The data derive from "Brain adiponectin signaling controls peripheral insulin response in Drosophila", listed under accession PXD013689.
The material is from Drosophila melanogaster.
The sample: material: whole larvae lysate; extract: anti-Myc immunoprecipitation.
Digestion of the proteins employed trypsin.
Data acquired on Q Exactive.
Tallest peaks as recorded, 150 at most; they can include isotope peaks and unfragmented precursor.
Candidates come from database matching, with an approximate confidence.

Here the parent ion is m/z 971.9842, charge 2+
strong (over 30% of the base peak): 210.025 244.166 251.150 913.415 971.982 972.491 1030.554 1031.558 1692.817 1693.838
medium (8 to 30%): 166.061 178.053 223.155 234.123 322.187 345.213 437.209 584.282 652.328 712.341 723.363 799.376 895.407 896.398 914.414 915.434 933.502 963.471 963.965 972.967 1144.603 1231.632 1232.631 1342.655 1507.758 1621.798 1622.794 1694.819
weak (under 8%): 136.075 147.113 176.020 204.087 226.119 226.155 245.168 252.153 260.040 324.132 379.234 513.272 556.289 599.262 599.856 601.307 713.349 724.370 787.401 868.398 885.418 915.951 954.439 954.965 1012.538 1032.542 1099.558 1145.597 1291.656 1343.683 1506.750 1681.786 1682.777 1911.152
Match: LHADFQSNPPIAGSYTPK
Match confidence: 99%
Calculated monoisotopic mass: 1941.9585 Da | Mass error: -2.4 ppm | Intensity explained: 71% | Bonds covered: 14 of 17 | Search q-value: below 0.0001 | From protein: Staphylococcal nuclease domain-containing protein 1 (Tudor-SN, Q9W0S7)
Peak labels:
- 136.08: Imm-Y
- 147.11: y(1)
- 223.16: a(2)
- 226.16: y(2)-H2O
- 244.17: y(2)
- 245.17: y(2) isotope
- 251.15: b(2)
- 252.15: b(2) isotope
- 322.19: b(3)
- 324.13: int(HAD)
- 345.21: y(3)
- 379.23: int(PPIA)
- 437.21: b(4)
- 556.29: a(5)
- 584.28: b(5)
- 652.33: y(6)
- 712.34: b(6)
- 713.35: b(6) isotope
- 723.36: y(7)
- 724.37: y(7) isotope
- 799.38: b(7)
- 885.42: a(8)
- 895.41: b(8)-H2O
- 896.40: b(8)-NH3
- 913.42: b(8)
- 914.41: b(8) isotope
- 915.43: y(17)++
- 933.50: y(9)
- 963.47: precursor-NH3++
- 963.97: precursor-NH3++ isotope
- 971.98: precursor++
- 1012.54: y(10)-H2O
- 1030.55: y(10)
- 1031.56: y(10) isotope
- 1144.60: y(11)
- 1145.60: y(11) isotope
- 1231.63: y(12)
- 1232.63: y(12) isotope
- 1291.66: b(12)
- 1342.66: y(13)-NH3
- 1506.75: y(14)
- 1621.80: y(15)
- 1622.79: y(15) isotope
- 1681.79: b(16)-H2O
- 1682.78: b(16)-NH3
- 1692.82: y(16)